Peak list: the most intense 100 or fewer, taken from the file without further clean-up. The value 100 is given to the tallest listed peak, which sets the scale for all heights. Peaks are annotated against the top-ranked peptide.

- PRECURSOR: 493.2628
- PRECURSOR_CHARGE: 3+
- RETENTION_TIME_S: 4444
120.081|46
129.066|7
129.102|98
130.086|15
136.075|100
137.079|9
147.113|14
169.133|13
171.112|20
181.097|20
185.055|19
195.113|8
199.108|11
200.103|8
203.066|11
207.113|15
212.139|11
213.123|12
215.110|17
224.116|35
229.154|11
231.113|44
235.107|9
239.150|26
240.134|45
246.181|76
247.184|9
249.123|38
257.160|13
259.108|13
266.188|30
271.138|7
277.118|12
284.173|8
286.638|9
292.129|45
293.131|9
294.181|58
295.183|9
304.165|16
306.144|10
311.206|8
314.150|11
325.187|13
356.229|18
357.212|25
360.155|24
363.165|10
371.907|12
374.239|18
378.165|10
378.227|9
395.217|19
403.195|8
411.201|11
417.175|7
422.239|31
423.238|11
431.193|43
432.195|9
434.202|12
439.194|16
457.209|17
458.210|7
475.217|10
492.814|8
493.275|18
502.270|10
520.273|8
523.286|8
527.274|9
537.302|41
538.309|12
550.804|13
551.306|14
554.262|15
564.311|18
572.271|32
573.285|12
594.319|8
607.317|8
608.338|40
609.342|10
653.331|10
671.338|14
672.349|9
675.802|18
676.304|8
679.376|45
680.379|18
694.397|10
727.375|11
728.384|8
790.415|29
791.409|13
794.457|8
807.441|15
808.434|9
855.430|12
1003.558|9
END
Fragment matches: 246.181 y2 | 374.239 y3 | 537.302 y4 | 608.338 y5 | 679.376 y6 | 807.441 y7 | 1003.558 y9 | 550.804 y10++ | 277.118 b2 | 378.165 b3 | 475.217 b4 | 572.271 b5 | 671.338 b6 | 229.154 y2-NH3 | 356.229 y3-H2O | 357.212 y3-NH3 | 520.273 y4-NH3 | 790.415 y7-NH3 | 259.108 b2-H2O | 360.155 b3-H2O | 457.209 b4-H2O | 554.262 b5-H2O | 653.331 b6-H2O | 249.123 a2 | 271.138 internal QAA | 294.181 internal PPV | 306.144 internal AAY | 325.187 internal PVQ | 363.165 internal AYQ | 422.239 internal PPVQ | 434.202 internal QAAY | 493.275 internal PPVQA | 564.311 internal PPVQAA | 120.081 immonium F | 136.075 immonium Y | 137.079 immonium Y isotope | 247.184 y2 isotope | 295.183 internal PPV isotope | 423.238 internal PPVQ isotope | 458.210 b4-H2O isotope | 538.309 y4 isotope | 551.306 y10++ isotope | 609.342 y5 isotope | 680.379 y6 isotope
Proposed peptide: EFTPPVQAAYQKV
Confidence: 0.99
Chemical formula: C69H104N16O20 | Bonds covered: 10 of 12 | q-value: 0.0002 | Precursor neutral mass: 1476.767 Da

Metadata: Sampled organism(s): Homo sapiens. The sample: material: L-PRF conditioned medium; extract: conditioned medium, 3 kDa ultrafiltration. Proteins were subjected to digestion with trypsin. Setup: LTQ Orbitrap Elite, HCD.